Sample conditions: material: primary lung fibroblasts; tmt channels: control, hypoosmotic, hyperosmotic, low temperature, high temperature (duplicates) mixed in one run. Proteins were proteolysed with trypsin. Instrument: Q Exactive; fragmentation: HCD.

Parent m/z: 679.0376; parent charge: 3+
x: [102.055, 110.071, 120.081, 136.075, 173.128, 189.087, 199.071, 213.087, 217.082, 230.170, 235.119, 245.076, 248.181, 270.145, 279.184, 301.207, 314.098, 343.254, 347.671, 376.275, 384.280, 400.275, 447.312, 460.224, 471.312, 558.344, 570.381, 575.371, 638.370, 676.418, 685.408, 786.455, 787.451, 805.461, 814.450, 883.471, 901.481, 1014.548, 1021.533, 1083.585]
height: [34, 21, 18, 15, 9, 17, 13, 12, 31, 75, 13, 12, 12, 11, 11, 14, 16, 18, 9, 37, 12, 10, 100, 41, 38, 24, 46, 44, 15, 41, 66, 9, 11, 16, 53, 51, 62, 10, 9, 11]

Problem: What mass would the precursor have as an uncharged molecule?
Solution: Result 2034.091 Da; calc: (m/z − 1.00728) × 3.

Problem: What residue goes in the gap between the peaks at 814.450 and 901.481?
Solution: Gap of 87.031 observed, consistent with residue mass 87.032 for serine (S).

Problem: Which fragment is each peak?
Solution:
447.312 → y2 +K(+229.16)A
575.371 → y3 +Q
676.418 → y4 +T
805.461 → y5 +E
1021.533 → y7 +SE
343.254 → b1 +(+229.16)-L
400.275 → b2 +G
471.312 → b3 +A
570.381 → b4 +V
685.408 → b5 +D
814.450 → b6 +E
901.481 → b7 +S
558.344 → y3-NH3
787.451 → y5-H2O
883.471 → b7-H2O
1083.585 → b9-H2O
786.455 → a6
189.087 → int. ES-CO
199.071 → int. ES-H2O
217.082 → int. ES
245.076 → int. DE
102.055 → E immonium
230.170 → whole tag

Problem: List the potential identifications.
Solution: {"(+229.16)-LGAVDESLSEETQK(+229.16)A": 0.99}

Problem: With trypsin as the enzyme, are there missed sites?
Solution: The chain stayed uncut after K14, which makes 1.

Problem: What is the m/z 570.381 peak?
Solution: m/z: 570.381 | Ion: b4 | Description: the first 4 residues (LGAV), charge 1+

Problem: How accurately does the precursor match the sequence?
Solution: The deviation from the calculated m/z of 679.0368 is +1.1 ppm.

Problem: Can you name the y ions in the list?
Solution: y2, y3, y4, y5 and y7.